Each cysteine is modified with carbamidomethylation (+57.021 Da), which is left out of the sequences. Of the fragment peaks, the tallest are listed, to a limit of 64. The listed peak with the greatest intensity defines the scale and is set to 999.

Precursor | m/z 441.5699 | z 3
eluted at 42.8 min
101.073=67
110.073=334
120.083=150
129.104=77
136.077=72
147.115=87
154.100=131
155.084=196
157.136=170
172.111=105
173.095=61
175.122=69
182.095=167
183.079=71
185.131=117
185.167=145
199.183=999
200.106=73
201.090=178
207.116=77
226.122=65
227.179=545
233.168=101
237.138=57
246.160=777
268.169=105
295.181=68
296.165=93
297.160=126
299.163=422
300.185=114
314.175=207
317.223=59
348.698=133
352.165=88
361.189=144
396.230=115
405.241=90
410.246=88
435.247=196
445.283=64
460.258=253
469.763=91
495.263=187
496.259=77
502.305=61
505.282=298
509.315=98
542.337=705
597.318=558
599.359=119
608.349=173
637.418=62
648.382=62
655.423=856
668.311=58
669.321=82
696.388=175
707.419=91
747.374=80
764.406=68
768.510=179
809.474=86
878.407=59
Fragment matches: 147.115 y_1 +K; 747.374 y_7; 878.407 y_8 +M; 445.283 b_4; 233.168 a_2; 120.083 immonium F
Peptide matches:
* LFALMGENKDGK: 90%
Modified residues: none | Elemental formula: C58H95N15O18S | Calculated mass: 1321.6700 Da | Bond coverage: 3 of 11 | Measured neutral mass: 1321.688 Da

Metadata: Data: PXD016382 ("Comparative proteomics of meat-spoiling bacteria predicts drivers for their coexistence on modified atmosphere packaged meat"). Experimental condition: material: bacterial cells; medium: meat simulation medium; time: exponential growth phase. The digestion used trypsin. Instrument: Q Exactive HF-X (fragmentation by HCD).